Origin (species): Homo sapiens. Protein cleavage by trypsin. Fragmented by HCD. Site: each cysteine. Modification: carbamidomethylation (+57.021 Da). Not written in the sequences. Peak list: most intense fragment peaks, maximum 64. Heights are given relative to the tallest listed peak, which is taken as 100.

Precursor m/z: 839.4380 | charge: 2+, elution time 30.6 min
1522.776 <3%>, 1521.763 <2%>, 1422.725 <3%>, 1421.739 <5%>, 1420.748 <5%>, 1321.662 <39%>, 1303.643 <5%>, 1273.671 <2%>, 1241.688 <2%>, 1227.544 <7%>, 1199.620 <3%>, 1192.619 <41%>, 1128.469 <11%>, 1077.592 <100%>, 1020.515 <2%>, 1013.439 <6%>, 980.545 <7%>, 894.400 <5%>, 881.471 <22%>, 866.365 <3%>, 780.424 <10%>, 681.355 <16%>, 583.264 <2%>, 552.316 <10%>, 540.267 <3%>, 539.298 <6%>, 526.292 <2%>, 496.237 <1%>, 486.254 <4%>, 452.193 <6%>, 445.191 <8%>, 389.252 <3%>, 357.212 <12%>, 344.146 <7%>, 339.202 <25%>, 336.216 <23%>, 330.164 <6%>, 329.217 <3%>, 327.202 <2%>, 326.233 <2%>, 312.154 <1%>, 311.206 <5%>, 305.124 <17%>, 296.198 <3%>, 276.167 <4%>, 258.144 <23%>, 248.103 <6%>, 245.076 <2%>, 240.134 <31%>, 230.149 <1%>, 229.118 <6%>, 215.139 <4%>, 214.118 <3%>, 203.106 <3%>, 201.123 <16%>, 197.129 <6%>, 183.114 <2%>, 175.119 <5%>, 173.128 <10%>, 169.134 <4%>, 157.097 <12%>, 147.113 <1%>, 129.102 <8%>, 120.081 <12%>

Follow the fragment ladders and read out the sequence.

With m/z 839.4380 and charge 2+, the precursor has a neutral mass of 1676.861 Da.

y ions read from the C-terminal end; the starting point is water plus a proton (19.018):
y1 175.119: +156.101 = R
y2 276.167: +101.048 = T
y3 389.252: +113.085 = L/I
y4 552.316: +163.064 = Y
y5 681.355: +129.039 = E
y6 780.424: +99.069 = V
y7 881.471: +101.047 = T
y8 980.545: +99.074 = V
y9 1077.592: +97.047 = P
y10 1192.619: +115.027 = D
y11 1321.662: +129.043 = E
Last y -> MH+ (whole peptide): 356.21 = a gap that this step does not resolve

b series, N-terminal end first, starting from the mass of a proton (1.007):
b 157.097: +156.090 = a mass that would fit R, or G + V
b 258.144: +101.047 = T
b 357.212: +99.068 = V
b 486.254: +129.042 = E

Sequence with mass gaps: <156.090>TVEDPVTVEYLTR. Mass does not tell L from I, so L stands for either.

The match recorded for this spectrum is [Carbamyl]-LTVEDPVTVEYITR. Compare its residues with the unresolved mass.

Gap 156.090 -> [Carbamyl]-L (156.090)
Its calculated mass is 1676.862 Da, and the precursor gives 1676.861.

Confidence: confident, 99%
Peak labels: y1 at 175.119; y2 at 276.167; y3 at 389.252; y4 at 552.316; y5 at 681.355; y6 at 780.424; y7 at 881.471; y8 at 980.545; y9 at 1077.592; y9²⁺ at 539.298; y10 at 1192.619; y11 at 1321.662; b1 at 157.097; b2 at 258.144; b3 at 357.212; b4 at 486.254; y11-H2O at 1303.643; b2-H2O at 240.134; b3-H2O at 339.202; a1 at 129.102; a2 at 230.149; a3 at 329.217; int(PV-CO) at 169.134; int(TV-CO) at 173.128; int(TV-H2O) at 183.114; int(PV) at 197.129; int(TV) at 201.123; int(IT) at 215.139; int(VE) at 229.118; int(ED) at 245.076; int(DPV) at 312.154; int(TVE) at 330.164; int(VED) at 344.146; int(TVED) at 445.191